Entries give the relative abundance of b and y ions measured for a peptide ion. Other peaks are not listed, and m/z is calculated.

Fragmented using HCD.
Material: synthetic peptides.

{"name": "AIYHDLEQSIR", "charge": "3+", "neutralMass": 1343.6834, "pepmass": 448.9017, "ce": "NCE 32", "mz": [175.119, 185.128, 288.203, 300.642, 375.235, 499.257, 503.294, 580.788, 600.278, 632.336, 637.330, 713.362, 745.420, 860.447, 997.506], "height": [49, 21, 17, 4, 86, 100, 99, 31, 44, 32, 4, 21, 36, 100, 7], "ann": ["y1", "b2", "y2", "b5++", "y3", "y8++", "y4", "y9++", "b5", "y5", "y10++", "b6", "y6", "y7", "y8"]}

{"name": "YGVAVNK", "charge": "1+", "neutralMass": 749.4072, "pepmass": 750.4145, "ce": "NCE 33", "mz": [147.113, 221.092, 261.156, 320.160, 360.224, 391.198, 431.261, 490.266, 530.330, 587.351], "height": [15, 34, 97, 89, 43, 100, 45, 13, 8, 7], "ann": ["y1", "b2", "y2", "b3", "y3", "b4", "y4", "b5", "y5", "y6"]}

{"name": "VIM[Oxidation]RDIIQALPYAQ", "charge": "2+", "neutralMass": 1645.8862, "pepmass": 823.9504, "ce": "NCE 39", "mz": [147.076, 213.160, 218.114, 381.177, 429.249, 478.230, 493.279, 528.797, 591.314, 631.323, 744.407, 857.491, 985.550, 1056.587, 1169.671], "height": [100, 11, 55, 16, 6, 58, 21, 16, 8, 18, 39, 53, 19, 73, 65], "ann": ["y1", "b2", "y2", "y3", "b7++", "y4", "b8++", "b9++", "y5", "b5", "b6", "b7", "b8", "b9", "b10"]}

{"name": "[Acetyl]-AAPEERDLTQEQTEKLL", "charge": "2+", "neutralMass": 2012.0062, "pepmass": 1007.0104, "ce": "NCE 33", "mz": [185.092, 245.186, 282.145, 373.281, 411.187, 502.324, 513.249, 603.371, 641.799, 696.331, 705.828, 731.430, 756.352, 801.920, 811.358, 860.472, 884.921, 914.968, 924.442, 941.463, 950.487, 988.531, 1025.490, 1089.579, 1153.548, 1282.591, 1410.650, 1511.697, 1640.740, 1768.835], "height": [19, 15, 5, 67, 2, 12, 3, 10, 12, 13, 2, 3, 11, 4, 38, 4, 5, 7, 49, 100, 10, 3, 41, 3, 51, 64, 45, 21, 39, 4], "ann": ["b2", "y2", "b3", "y3", "b4", "y4", "b9++", "y5", "b11++", "b6", "b12++", "y6", "b13++", "y13++", "b7", "y7", "b15++", "y15++", "b8", "b16++", "y16++", "y8", "b9", "y9", "b10", "b11", "b12", "b13", "b14", "b15"]}

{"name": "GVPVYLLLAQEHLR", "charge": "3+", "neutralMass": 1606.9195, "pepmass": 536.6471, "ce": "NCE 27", "mz": [157.097, 175.119, 288.203, 377.204, 425.262, 433.746, 490.288, 546.830, 554.305, 628.362, 629.366, 677.896, 682.363, 726.422, 753.400, 866.484, 979.568, 1092.652, 1255.716], "height": [18, 6, 3, 9, 9, 12, 24, 18, 12, 100, 12, 21, 15, 61, 27, 18, 12, 3, 3], "ann": ["b2", "y1", "y2", "y6++", "y3", "y7++", "y8++", "y9++", "y4", "y10++", "b6", "y11++", "y5", "y12++", "y6", "y7", "y8", "y9", "y10"]}

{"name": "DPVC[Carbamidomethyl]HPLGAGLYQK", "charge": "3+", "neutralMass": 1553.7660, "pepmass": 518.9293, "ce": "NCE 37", "mz": [147.113, 213.087, 275.171, 305.126, 312.155, 410.195, 438.235, 472.186, 473.771, 502.735, 542.301, 551.319, 559.277, 608.340, 609.245, 622.316, 671.850, 679.377, 720.377, 736.399, 849.483, 946.536, 1004.462, 1083.595, 1117.546], "height": [32, 32, 26, 4, 10, 5, 53, 7, 17, 2, 12, 12, 1, 41, 21, 10, 8, 15, 5, 100, 33, 97, 14, 4, 4], "ann": ["y1", "b2", "y2", "b5++", "b3", "b7++", "y3", "b4", "y9++", "b10++", "y10++", "y4", "b11++", "y5", "b5", "y11++", "y12++", "y6", "y13++", "y7", "y8", "y9", "b10", "y10", "b11"]}